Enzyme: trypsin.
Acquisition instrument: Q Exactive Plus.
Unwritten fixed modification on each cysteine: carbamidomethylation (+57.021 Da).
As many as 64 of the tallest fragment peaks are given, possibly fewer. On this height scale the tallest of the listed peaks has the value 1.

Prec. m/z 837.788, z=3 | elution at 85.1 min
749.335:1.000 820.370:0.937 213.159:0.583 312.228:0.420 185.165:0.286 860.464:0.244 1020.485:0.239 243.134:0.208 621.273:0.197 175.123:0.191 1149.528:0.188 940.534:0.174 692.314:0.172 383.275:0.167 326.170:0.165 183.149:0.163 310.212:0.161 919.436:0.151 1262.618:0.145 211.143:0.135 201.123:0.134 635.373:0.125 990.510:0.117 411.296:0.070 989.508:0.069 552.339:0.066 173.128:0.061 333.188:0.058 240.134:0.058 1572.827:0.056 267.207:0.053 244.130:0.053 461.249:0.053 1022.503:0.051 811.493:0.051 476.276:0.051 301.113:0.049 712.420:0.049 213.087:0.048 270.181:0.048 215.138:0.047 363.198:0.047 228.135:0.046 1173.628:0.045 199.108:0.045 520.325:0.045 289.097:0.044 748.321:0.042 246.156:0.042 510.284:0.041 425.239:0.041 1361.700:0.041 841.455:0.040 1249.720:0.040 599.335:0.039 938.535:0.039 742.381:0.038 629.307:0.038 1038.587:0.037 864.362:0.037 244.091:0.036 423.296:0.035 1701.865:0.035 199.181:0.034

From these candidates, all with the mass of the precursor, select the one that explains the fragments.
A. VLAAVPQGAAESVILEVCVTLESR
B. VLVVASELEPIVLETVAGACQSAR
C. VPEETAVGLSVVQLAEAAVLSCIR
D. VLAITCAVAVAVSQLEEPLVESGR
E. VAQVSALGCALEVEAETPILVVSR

B, which is VLVVASELEPIVLETVAGACQSAR. Matches (b and y ions) = 1 for A, 17 for B, 1 for C, 1 for D and 0 for E.

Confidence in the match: very high
Peak labels: 173.128 = internal TV-CO, 183.149 = internal PI-CO, 185.165 = a2, 201.123 = internal TV, 211.143 = internal PI, 213.159 = b2, 215.138 = internal EL-CO, 228.135 = internal VAG, 243.134 = internal EL, 246.156 = y2, 270.181 = internal VVA, 289.097 = internal CQ, 310.212 = internal PIV, 312.228 = b3, 333.188 = y3, 411.296 = b4, 423.296 = internal PIVL, 461.249 = y4, 552.339 = internal PIVLE, 621.273 = y5, 692.314 = y6, 749.335 = y7, 811.493 = b8, 820.370 = y8, 919.436 = y9, 940.534 = b9, 1020.485 = y10, 1149.528 = y11, 1262.618 = y12, 1361.700 = y13
Probably mixed in: GNEICFGNFGLQALEPTWITSR (3+), giving 301.113 = b3, 363.198 = y3, 860.464 = y7, 989.508 = y8, 1173.628 = y10